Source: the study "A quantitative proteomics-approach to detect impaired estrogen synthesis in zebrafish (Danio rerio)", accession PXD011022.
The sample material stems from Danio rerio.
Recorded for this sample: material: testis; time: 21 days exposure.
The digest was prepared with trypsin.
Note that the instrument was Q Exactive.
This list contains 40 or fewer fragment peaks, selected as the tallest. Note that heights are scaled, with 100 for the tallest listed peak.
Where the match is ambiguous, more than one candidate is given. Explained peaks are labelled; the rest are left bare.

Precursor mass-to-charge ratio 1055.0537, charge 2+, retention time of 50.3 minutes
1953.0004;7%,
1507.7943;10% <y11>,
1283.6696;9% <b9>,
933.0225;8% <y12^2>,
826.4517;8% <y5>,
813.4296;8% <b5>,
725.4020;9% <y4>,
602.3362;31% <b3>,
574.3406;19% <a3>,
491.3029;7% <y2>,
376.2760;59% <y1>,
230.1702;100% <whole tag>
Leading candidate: [Acetyl]-SDK[TMT6plex]PNLEEVTSFDK[TMT6plex]
Probability: 99%
Next best: none found
PTMs: acetylation on the N-terminus, a TMT 6/10/11-plex tag on K3 and a TMT 6/10/11-plex tag on K14; Formula: C87[13C]8H151N19[15N]2O32; Calculated mass: 2108.1043 Da; Error: -5.4 ppm; Bond coverage: 7 of 13; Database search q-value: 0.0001; Taxon: Danio rerio; Order taken from the database: S1-D2, P4-N5, L6-V9, S11-F12